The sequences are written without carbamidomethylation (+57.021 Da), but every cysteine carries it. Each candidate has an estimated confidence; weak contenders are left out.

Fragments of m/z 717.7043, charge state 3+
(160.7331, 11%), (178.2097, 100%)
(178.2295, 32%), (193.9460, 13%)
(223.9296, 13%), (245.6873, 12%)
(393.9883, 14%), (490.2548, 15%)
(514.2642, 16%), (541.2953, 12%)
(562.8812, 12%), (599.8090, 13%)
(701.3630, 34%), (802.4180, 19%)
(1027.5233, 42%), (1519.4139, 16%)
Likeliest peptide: QQQQK(+114.04)QQLPQTPPSCLK
Reliability: 0.60
Neutral mass: 2150.091 Da
Matched peaks:
| m/z | ion |
|---|---|
| 514.2642 | y9^2 |
| 701.3630 | y6 |
| 802.4180 | y7 |
| 1027.5233 | y9 |

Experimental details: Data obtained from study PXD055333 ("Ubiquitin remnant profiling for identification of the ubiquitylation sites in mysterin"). The sample was obtained from Homo sapiens. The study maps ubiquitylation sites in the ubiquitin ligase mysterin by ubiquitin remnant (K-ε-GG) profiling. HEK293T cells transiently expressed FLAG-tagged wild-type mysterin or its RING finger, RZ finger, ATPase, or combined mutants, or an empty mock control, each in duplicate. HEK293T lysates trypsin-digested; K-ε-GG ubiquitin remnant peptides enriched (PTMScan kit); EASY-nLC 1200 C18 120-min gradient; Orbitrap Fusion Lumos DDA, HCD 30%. The sample: strain: HEK293T; material: cells; genotype: mysterin RING finger and RZ finger mutant (H4014N/H4509A) overexpression; extract: K-ε-GG ubiquitin remnant peptide enrichment. Protein cleavage by trypsin. Mass spectrometer: Orbitrap Fusion Lumos. Fragmentation method: HCD.